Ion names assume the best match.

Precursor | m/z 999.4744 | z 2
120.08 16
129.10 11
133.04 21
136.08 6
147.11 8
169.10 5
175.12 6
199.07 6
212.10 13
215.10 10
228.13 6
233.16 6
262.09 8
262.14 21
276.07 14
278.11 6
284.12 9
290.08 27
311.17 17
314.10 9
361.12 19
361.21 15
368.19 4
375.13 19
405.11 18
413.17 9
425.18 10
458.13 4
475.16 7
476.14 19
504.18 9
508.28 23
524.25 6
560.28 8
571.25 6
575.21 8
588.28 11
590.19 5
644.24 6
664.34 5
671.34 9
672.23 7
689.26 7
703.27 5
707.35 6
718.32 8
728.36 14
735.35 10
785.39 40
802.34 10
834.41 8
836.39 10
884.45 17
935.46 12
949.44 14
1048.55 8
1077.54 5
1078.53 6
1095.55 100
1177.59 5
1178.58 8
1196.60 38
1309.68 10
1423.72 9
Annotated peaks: 120.08 [immonium F]; 129.10 [y1-H2O]; 133.04 [immonium C(cam)]; 136.08 [immonium Y]; 147.11 [y1]; 212.10 [internal PN]; 215.10 [b2]; 228.13 [internal NL]; 262.09 [internal C[Carbamidomethyl]E-CO]; 262.14 [y2]; 276.07 [internal DC[Carbamidomethyl]]; 278.11 [internal GGY]; 290.08 [internal C[Carbamidomethyl]E]; 311.17 [internal PNV]; 361.12 [internal C[Carbamidomethyl]EA]; 361.21 [y3]; 368.19 [internal PNVG]; 375.13 [b3]; 405.11 [internal DC[Carbamidomethyl]E]; 425.18 [internal GGYF]; 475.16 [internal C[Carbamidomethyl]EAN]; 476.14 [internal DC[Carbamidomethyl]EA]; 504.18 [b4]; 508.28 [y4]; 575.21 [b5]; 588.28 [internal PNVGGY]; 671.34 [y5]; 672.23 [b6-NH3]; 689.26 [b6]; 728.36 [y6]; 785.39 [y7]; 802.34 [b7]; 884.45 [y8]; 1077.54 [y10-H2O]; 1078.53 [y10-NH3]; 1095.55 [y10]; 1178.58 [y11-H2O]; 1196.60 [y11]; 1309.68 [y12]; 1423.72 [y13]
Sequence: VDC[Carbamidomethyl]EANLTPNVGGYFVDK
Chance of being right: 0.99
Elemental formula: C87H132N22O30S | Theoretical neutral mass: 1996.9200 Da | Cleavages seen: 15 of 17 | Protein's organism: Homo sapiens | Stretches of unproven order: V1-D2, P9-N10

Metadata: The sample comes from Homo sapiens. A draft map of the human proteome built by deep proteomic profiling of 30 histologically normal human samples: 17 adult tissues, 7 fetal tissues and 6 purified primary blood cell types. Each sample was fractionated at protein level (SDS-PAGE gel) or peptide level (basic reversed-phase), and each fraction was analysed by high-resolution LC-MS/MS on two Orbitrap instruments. Experimental condition: clinical group: histologically normal; time: fetal; material: testis; extract: SDS-PAGE gel protein fractionation; method: gel fractionation, LTQ Orbitrap Velos; fraction: 10. The proteins had been digested by trypsin. Spectra were acquired by HCD fragmentation.